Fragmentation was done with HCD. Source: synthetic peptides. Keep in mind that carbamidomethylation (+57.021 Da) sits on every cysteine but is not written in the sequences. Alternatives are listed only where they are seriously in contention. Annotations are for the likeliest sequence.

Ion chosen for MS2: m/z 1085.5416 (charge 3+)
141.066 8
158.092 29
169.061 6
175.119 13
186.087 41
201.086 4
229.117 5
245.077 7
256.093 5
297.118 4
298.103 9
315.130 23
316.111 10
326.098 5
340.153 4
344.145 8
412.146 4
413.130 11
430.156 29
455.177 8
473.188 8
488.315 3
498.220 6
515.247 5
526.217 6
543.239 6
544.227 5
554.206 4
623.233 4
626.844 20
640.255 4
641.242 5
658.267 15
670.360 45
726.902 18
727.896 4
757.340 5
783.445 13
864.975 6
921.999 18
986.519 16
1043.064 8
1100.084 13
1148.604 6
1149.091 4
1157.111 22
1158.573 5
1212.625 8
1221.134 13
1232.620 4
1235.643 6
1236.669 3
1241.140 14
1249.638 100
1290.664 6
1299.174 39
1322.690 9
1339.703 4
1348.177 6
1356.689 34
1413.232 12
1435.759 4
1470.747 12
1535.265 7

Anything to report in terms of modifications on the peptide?
No, there is none to report.

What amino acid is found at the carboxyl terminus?
The residue is arginine (R).

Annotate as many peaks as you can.
- a2, 158.092
- b2-NH3, 169.061
- y1, 175.119
- b2, 186.087
- int(AE), 201.086
- int(DL), 229.117
- int(ED), 245.077
- b3-H2O, 297.118
- b3-NH3, 298.103
- b3, 315.130
- int(AED), 316.111
- int(DLD), 344.145
- b4-H2O, 412.146
- b4-NH3, 413.130
- b4, 430.156
- int(EDLD), 473.188
- y4, 488.315
- a5, 515.247
- b5-NH3, 526.217
- b5, 543.239
- y10^2, 626.844
- b6-H2O, 640.255
- b6-NH3, 641.242
- b6, 658.267
- y11^2, 670.360
- y12^2, 726.902
- b7, 757.340
- y13^2, 783.445
- y14^2, 864.975
- y15^2, 921.999
- y16^2, 986.519
- y17^2, 1043.064
- y18^2, 1100.084
- y19^2, 1157.111
- y20-NH3^2, 1212.625
- y20^2, 1221.134
- y10-NH3, 1235.643
- y21-NH3^2, 1241.140
- y21^2, 1249.638
- y22-NH3^2, 1290.664
- y22^2, 1299.174
- y11-NH3, 1322.690
- y11, 1339.703
- y23-NH3^2, 1348.177
- y23^2, 1356.689
- y24^2, 1413.232
- y12-NH3, 1435.759
- y25^2, 1470.747
- y26^2, 1535.265

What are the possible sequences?
NAEDLDVGQNNIENYIISPNSYFRVLTR [0.99]

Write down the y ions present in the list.
y1, y4, y10, y11, y12, y13, y14, y15, y16, y17, y18, y19, y20, y21, y22, y23, y24, y25 and y26.

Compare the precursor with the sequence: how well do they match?
Referenced to the computed m/z of 1085.5407, the error is +0.8 ppm.

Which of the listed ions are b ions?
b2, b3, b4, b5, b6 and b7.

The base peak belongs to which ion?
The m/z 1249.638 peak is y21^2, meaning the last 21 residues (GQNNIENYIISPNSYFRVLTR), charge 2+.